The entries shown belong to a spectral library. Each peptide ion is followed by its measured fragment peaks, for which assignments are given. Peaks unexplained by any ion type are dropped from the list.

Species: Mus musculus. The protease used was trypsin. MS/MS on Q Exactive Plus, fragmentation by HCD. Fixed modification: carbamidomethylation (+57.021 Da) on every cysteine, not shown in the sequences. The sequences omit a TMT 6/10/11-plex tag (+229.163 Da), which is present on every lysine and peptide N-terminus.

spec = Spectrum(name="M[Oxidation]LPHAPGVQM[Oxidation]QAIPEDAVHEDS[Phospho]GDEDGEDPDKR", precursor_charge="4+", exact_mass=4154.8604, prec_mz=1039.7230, ms2=[(110.071,0.14,"imm(H)"),(155.081,0.08,"PG internal"),(175.119,0.21,"y(1)"),(230.170,0.21,"whole tag"),(254.149,0.08,"PGV internal"),(266.692,0.86,"y(2)^2"),(276.101,0.08,"QM[Oxidation] internal"),(342.130,0.08,"PED internal"),(362.704,0.20,"b(4)^2"),(372.732,0.97,"y(4)^2"),(377.205,0.15,"b(1)"),(382.208,0.17,"PGVQ internal"),(398.222,0.17,"b(5)^2"),(413.167,0.11,"PEDA internal"),(426.290,0.14,"b(2)-CH4SO"),(430.245,0.07,"y(5)^2"),(475.259,0.15,"b(7)^2"),(490.289,0.28,"b(2)"),(512.234,0.08,"PEDAV internal"),(523.277,0.46,"y(7)^2"),(524.792,0.20,"b(8)^2"),(532.376,0.82,"y(2)"),(588.823,0.28,"b(9)^2"),(645.311,0.19,"y(9)^2"),(657.304,0.07,"PGVQM[Oxidation]Q internal"),(660.403,0.24,"b(4)-CH4SO"),(662.342,0.20,"b(10)^2"),(724.401,0.40,"b(4)"),(731.335,0.08,"y(11)^2"),(744.456,0.99,"y(4)"),(761.888,0.77,"b(12)^2"),(765.846,0.12,"y(12)-H3PO4^2"),(767.447,0.16,"a(5)"),(795.438,0.75,"b(5)"),(818.430,0.42,"b(13)^2"),(841.011,0.10,"y(20)^3"),(859.486,0.08,"y(5)"),(1015.220,0.14,"precursor-H3PO4^4"),(1015.473,0.26,"precursor-H3PO4^4 13C"),(1015.722,0.28,"precursor-H3PO4^4 13C2"),(1041.455,0.16,"y(17)-H3PO4^2"),(1045.546,0.27,"y(7)"),(1048.580,0.11,"b(8)"),(1090.458,0.07,"y(17)^2"),(1212.027,1.00,"y(20)-H3PO4^2"),(1261.016,0.24,"y(20)^2"),(1268.575,0.11,"y(21)-H3PO4^2"),(1289.618,0.10,"y(9)"),(1304.094,0.08,"y(22)-H3PO4^2"),(1571.862,0.07,"b(13)-CH4SO")])
Est. probability: 0.99

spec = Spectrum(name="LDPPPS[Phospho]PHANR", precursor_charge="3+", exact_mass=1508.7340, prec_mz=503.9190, ms2=[(110.072,0.05,"imm(H)"),(167.118,0.02,"PP-CO internal"),(175.119,0.08,"y(1)"),(195.113,0.03,"PP internal"),(230.170,0.13,"whole tag"),(235.119,0.03,"PH internal"),(249.133,0.07,"y(4)^2"),(289.161,0.01,"y(2)"),(297.659,0.07,"y(5)^2"),(315.259,0.03,"a(1)"),(332.170,0.12,"y(6)-H3PO4^2"),(343.255,0.06,"b(1)"),(360.199,0.10,"y(3)"),(380.694,0.02,"y(7)-H3PO4^2"),(429.223,0.17,"y(8)-H3PO4^2"),(458.281,1.00,"b(2)"),(471.259,0.09,"precursor-H3PO4^3"),(477.749,0.33,"y(9)-H3PO4^2"),(497.258,0.09,"y(4)"),(555.334,0.29,"b(3)"),(594.310,0.10,"y(5)"),(663.330,0.06,"y(6)-H3PO4"),(760.384,0.40,"y(7)-H3PO4"),(818.461,0.03,"b(6)-H3PO4"),(857.439,0.05,"y(8)-H3PO4")])
Est. probability: 0.99

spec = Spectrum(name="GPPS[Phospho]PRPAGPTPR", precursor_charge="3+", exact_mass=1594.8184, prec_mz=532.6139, ms2=[(112.087,0.05,"imm(R-NH3)"),(158.093,0.01,"y(1)-NH3"),(175.119,0.09,"y(1)"),(230.170,0.12,"whole tag"),(254.162,0.06,"y(2)-H2O"),(255.146,0.07,"y(2)-NH3"),(259.197,0.01,"a(1)"),(272.171,0.04,"y(2)"),(287.192,0.06,"b(1)"),(348.195,0.03,"y(7)^2"),(384.242,0.03,"b(2)"),(402.240,0.10,"b(6)-H3PO4^2"),(474.772,0.51,"y(9)^2"),(499.955,1.00,"precursor-H3PO4^3"),(509.286,0.02,"y(5)-H2O"),(514.796,0.02,"b(9)-H3PO4^2"),(527.297,0.04,"y(5)"),(550.319,0.29,"b(4)-H3PO4"),(598.326,0.01,"y(6)"),(613.846,0.05,"b(11)-H3PO4^2"),(662.367,0.03,"b(12)-H3PO4^2"),(695.385,0.21,"y(7)")])
Est. probability: 0.99

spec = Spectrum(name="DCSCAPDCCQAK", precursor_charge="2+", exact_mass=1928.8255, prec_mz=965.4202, ms2=[(133.043,0.02,"imm(C(cam))"),(230.170,0.95,"whole tag"),(345.197,0.55,"b(1)"),(373.119,0.02,"PDC internal"),(376.276,0.66,"y(1)"),(447.312,0.44,"y(2)"),(477.233,0.10,"a(2)"),(505.228,0.24,"b(2)"),(554.260,0.04,"y(7)^2"),(558.347,0.05,"y(3)-NH3"),(564.263,0.11,"a(3)"),(575.371,0.19,"y(3)"),(592.260,0.21,"b(3)"),(661.285,0.05,"y(9)-NH3^2"),(724.293,0.22,"a(4)"),(734.282,0.02,"b(4)-H2O"),(735.402,0.14,"y(4)"),(752.290,0.58,"b(4)"),(793.328,0.02,"y(11)^2"),(795.331,0.29,"a(5)"),(823.326,0.87,"b(5)"),(895.432,0.64,"y(5)"),(956.412,0.29,"precursor-H2O^2"),(956.910,0.47,"precursor-NH3^2"),(1010.460,0.09,"y(6)"),(1035.406,0.59,"b(7)"),(1107.513,1.00,"y(7)"),(1178.548,0.29,"y(8)"),(1338.582,0.11,"y(9)"),(1355.471,0.07,"b(9)"),(1425.615,0.13,"y(10)"),(1483.527,0.11,"b(10)"),(1526.572,0.03,"a(11)"),(1554.565,0.19,"b(11)"),(1585.637,0.18,"y(11)")])
Est. probability: 0.99

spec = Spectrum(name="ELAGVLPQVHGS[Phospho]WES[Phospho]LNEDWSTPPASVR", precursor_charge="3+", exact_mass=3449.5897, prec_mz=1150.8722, ms2=[(110.072,0.36,"imm(H)"),(159.092,0.04,"imm(W)"),(175.119,0.23,"y(1)"),(195.089,0.06,"HG internal"),(198.124,0.03,"PQ-CO internal"),(226.119,0.23,"PQ internal"),(230.170,0.17,"whole tag"),(274.187,0.04,"y(2)"),(325.187,0.10,"PQV internal"),(331.218,0.05,"a(1)"),(359.213,0.18,"b(1)"),(361.220,0.10,"y(3)"),(462.246,0.03,"PQVH internal"),(472.297,0.14,"b(2)"),(529.311,0.10,"y(5)"),(543.336,0.14,"b(3)"),(600.356,0.18,"b(4)"),(608.354,0.05,"y(6)-H2O"),(609.339,0.11,"y(6)-NH3"),(626.363,1.00,"y(6)"),(637.378,0.17,"b(10)^2"),(665.889,0.14,"b(11)^2"),(671.428,0.09,"a(5)"),(699.424,0.54,"b(5)"),(709.407,0.03,"y(7)-H2O"),(727.410,0.14,"y(7)"),(793.442,0.09,"b(13)-H3PO4^2"),(812.509,0.89,"b(6)"),(814.447,0.14,"y(8)"),(857.960,0.09,"b(14)-H3PO4^2"),(906.949,0.05,"b(14)^2"),(941.460,0.05,"b(15)-H3PO4^2"),(1000.523,0.29,"y(9)"),(1037.624,0.18,"b(8)"),(1115.555,0.08,"y(10)"),(1118.211,0.15,"precursor-H3PO4^3"),(1136.690,0.19,"b(9)"),(1177.060,0.04,"b(19)-H3PO4^2"),(1244.596,0.06,"y(11)"),(1273.752,0.06,"b(10)"),(1358.637,0.08,"y(12)"),(1471.717,0.03,"y(13)"),(1540.740,0.07,"y(14)-H3PO4")])
Est. probability: 0.99

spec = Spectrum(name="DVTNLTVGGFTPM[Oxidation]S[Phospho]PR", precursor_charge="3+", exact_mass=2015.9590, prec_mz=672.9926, ms2=[(120.081,0.40,"imm(F)"),(157.097,0.05,"VG internal"),(173.129,0.13,"VT-CO internal"),(175.119,0.09,"y(1)"),(183.113,0.05,"VT-H2O internal"),(201.123,0.08,"VT internal"),(214.118,0.02,"VGG internal"),(221.128,0.04,"FT-CO internal"),(230.171,0.16,"whole tag"),(249.123,0.05,"FT internal"),(258.146,0.02,"TVG internal"),(262.119,0.02,"GGF internal"),(272.172,0.60,"y(2)"),(341.194,0.04,"y(3)-H3PO4"),(342.135,0.10,"y(5)^2"),(345.195,0.12,"b(1)"),(416.272,0.04,"a(2)"),(439.168,0.05,"y(3)"),(444.266,0.21,"b(2)"),(517.316,0.02,"a(3)"),(527.302,0.08,"b(3)-H2O"),(545.315,0.22,"b(3)"),(585.280,0.20,"y(5)-H3PO4"),(619.259,0.07,"y(5)-CH4SO"),(631.360,0.08,"a(4)"),(641.346,0.05,"b(4)-H2O"),(659.357,1.00,"b(4)"),(683.259,0.24,"y(5)"),(686.332,0.09,"y(6)-H3PO4"),(720.306,0.04,"y(6)-CH4SO"),(744.446,0.11,"a(5)"),(772.439,0.41,"b(5)"),(784.305,0.07,"y(6)"),(833.402,0.02,"y(7)-H3PO4"),(855.476,0.44,"b(6)-H2O"),(873.487,0.30,"b(6)"),(890.411,0.08,"y(8)-H3PO4"),(947.442,0.22,"y(9)-H3PO4"),(981.418,0.09,"y(9)-CH4SO"),(988.389,0.05,"y(8)"),(1045.417,0.17,"y(9)"),(1086.599,0.08,"b(9)")])
Est. probability: 0.99